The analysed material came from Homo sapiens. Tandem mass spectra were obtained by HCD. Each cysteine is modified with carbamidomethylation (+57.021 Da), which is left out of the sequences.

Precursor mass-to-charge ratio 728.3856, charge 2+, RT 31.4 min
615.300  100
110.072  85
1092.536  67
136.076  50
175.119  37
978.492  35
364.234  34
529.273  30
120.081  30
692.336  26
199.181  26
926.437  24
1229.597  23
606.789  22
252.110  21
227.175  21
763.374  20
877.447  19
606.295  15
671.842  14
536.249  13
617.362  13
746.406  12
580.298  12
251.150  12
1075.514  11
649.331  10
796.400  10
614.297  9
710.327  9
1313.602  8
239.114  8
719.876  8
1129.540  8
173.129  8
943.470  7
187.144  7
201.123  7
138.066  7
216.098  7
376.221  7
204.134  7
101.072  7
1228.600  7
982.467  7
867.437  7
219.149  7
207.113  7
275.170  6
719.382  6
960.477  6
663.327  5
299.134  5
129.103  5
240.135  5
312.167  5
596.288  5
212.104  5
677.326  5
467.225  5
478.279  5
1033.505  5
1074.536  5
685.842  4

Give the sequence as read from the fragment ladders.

Neutral mass 1454.757 Da (precursor m/z 728.3856, 2+).

The y series is read from the C-terminus and starts from water plus a proton (19.018):
y1 175.119: +156.101 = R
y? 617.362: +442.243 = an open gap
y? 746.406: +129.044 = E
y? 877.447: +131.041 = M
y? 978.492: +101.045 = T
y? 1092.536: +114.044 = N
y? 1229.597: +137.061 = H
Final y -> MH+: 226.17 = a gap consistent with L/I + L/I

We read the b series from the N-terminus, starting from a proton (1.007):
b2 227.175: +226.168 = a gap consistent with L/I + L/I
b3 364.234: +137.059 = H
b4 478.279: +114.045 = N
b? 926.437: +448.158 = an open gap

b 926.437 plus y 617.362 differs from the neutral mass plus two protons by 87.03 = S
b 926.437 plus y 175.119 differs from the neutral mass plus two protons by 355.22 = an open gap

The steps fix [226.168 Da]HNTMES[355.22 Da]R, where a mass stands for residues that they leave open.

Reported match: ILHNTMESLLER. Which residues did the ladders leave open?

- IL: calculated 226.168, observed 226.168
- LLE: calculated 355.211, observed 355.22
Peptide mass: 1454.755 Da (calculated).

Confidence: secure
Fragment ions:
m/z 110.072: Imm-H
m/z 173.129: internal SL-CO
m/z 175.119: y1
m/z 199.181: a2
m/z 201.123: internal SL
m/z 216.098: internal NT
m/z 227.175: b2
m/z 251.150: internal LH
m/z 252.110: internal HN
m/z 364.234: b3
m/z 478.279: b4
m/z 606.295: y10-H2O^2
m/z 606.789: y10-NH3^2
m/z 615.300: y10^2
m/z 617.362: y5
m/z 663.327: y11-NH3^2
m/z 671.842: y11^2
m/z 719.382: precursor-H2O^2
m/z 719.876: precursor-NH3^2
m/z 746.406: y6
m/z 877.447: y7
m/z 926.437: b8
m/z 960.477: y8-H2O
m/z 978.492: y8
m/z 1075.514: y9-NH3
m/z 1092.536: y9
m/z 1229.597: y10